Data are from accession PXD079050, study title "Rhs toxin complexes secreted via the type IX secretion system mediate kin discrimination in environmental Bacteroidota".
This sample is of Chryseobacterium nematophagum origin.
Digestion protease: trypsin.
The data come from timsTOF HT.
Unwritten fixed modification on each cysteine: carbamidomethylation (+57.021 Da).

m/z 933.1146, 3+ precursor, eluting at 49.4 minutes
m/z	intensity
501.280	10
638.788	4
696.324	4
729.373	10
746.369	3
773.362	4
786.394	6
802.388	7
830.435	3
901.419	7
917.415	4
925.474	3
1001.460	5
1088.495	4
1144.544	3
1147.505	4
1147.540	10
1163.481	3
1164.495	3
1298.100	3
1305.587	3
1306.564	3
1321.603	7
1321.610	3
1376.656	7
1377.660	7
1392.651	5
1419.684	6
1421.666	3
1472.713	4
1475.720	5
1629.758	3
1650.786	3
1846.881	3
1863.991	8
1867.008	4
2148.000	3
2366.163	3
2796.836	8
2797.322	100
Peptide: GVCDLADKYDALVMVDDSHATGFIGK (tentative)
Fragment matches:
- precursor, 2797.322
- y11, 1147.540
- y13, 1377.660
- y15-H2O++, 786.394
- b20++, 1088.495
- b12, 1321.610
- b15, 1650.786
- y22, 2366.163